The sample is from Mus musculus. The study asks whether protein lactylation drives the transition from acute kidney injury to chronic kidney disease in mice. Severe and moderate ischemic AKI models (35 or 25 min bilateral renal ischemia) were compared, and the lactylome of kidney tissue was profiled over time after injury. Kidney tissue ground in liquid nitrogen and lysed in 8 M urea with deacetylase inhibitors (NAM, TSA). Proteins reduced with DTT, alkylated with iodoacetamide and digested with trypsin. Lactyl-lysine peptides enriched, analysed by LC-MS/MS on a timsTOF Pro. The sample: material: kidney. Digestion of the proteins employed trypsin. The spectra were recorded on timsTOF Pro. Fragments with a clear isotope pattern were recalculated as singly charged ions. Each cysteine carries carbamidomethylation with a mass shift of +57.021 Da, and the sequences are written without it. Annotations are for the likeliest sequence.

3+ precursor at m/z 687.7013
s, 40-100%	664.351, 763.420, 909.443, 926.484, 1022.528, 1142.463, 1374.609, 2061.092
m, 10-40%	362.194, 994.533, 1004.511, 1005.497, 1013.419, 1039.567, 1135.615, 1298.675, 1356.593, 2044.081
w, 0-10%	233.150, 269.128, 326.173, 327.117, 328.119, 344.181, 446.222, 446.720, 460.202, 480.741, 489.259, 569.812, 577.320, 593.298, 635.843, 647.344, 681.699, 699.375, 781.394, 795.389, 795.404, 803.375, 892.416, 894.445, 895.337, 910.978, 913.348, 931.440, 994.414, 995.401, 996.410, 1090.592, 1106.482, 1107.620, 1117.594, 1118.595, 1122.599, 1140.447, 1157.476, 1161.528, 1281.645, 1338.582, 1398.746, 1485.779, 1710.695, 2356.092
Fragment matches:
577.32: y5
664.35: y6
763.42: y7
926.48: y8
1039.57: y9
795.40: b6
909.44: b7
1022.53: b8
1135.62: b9
1298.68: b10
699.38: b11 2+
892.42: b7-NH3
446.22: b7-H2O 2+
1004.51: b8-H2O
1005.50: b8-NH3
1117.59: b9-H2O
1118.60: b9-NH3
1281.65: b10-NH3
994.53: a8
1107.62: a9
681.70: precursor-H2O 3+
2061.09: precursor
326.17: int ETI-H2O
344.18: int ETI
Top hit: QIK[Lactyl]HSENILYVSSETIK
Match confidence: 40%
Observed mass: 2060.082 Da